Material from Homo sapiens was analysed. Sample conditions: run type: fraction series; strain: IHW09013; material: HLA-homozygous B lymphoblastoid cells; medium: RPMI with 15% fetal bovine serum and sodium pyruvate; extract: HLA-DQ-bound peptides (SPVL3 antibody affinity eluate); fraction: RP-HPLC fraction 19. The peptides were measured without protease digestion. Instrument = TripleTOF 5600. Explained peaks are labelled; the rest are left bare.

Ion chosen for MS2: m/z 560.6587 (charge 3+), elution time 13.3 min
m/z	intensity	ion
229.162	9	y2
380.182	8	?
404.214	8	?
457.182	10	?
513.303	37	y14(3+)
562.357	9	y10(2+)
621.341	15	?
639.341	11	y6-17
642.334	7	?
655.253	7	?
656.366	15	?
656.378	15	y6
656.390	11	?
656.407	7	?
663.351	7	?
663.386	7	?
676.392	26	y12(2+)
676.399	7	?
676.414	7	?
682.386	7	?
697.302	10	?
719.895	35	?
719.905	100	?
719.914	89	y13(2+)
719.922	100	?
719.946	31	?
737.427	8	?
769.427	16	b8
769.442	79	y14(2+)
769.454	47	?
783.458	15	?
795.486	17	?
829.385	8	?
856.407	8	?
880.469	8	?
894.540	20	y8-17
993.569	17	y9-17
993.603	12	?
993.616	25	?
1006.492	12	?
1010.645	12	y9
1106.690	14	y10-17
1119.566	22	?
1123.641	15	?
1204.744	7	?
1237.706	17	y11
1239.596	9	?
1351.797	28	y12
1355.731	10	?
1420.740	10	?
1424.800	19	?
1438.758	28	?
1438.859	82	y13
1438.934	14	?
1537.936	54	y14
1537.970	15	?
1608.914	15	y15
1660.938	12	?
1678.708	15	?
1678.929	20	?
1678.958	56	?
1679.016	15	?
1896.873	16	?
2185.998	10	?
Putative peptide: AAVSNNIVVRPSRSPL
Chance of being right: 0.99
Theoretical neutral mass: 1678.9479 Da
Share of listed intensity explained: 39%
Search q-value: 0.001
Precursor neutral mass: 1678.954 Da